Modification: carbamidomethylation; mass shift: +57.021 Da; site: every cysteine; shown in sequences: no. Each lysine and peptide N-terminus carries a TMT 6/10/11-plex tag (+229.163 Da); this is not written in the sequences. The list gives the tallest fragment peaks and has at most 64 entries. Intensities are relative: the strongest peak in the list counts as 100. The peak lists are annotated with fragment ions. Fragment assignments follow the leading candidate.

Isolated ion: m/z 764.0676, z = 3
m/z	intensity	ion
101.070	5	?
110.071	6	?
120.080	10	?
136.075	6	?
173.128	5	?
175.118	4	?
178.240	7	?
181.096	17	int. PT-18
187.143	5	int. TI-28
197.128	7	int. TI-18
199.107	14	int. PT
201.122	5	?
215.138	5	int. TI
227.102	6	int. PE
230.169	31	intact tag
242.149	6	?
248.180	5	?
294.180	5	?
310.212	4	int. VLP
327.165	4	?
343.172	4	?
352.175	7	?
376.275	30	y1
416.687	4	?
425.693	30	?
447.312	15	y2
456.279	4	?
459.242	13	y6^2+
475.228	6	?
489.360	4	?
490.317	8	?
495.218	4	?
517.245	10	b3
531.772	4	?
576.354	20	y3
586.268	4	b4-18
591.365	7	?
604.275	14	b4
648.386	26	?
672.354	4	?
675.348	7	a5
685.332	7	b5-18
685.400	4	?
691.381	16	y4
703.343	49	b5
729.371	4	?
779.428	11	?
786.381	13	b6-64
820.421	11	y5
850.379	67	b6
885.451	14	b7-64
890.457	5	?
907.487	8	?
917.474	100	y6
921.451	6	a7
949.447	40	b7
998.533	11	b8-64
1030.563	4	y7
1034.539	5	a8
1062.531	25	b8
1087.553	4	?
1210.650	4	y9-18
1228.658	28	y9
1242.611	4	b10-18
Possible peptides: {"DGDSVM[Oxidation]VLPTIPEDEAK": "99%"}
Chemical formula: C93[13C]8H166N20[15N]2O35S | Calculated mass: 2289.1816 Da | Intensity explained: 74% | Bond coverage: 13 of 16 | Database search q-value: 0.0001 | Measured neutral mass: 2289.181 Da | Order not fixed by the main ion series: D1-D3, P9-T10

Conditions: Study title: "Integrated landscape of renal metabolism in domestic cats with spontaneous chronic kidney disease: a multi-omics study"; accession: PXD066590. Species of origin: Felis catus. The peptides result from digestion with trypsin. Measurements were performed with Orbitrap Fusion Lumos as the instrument.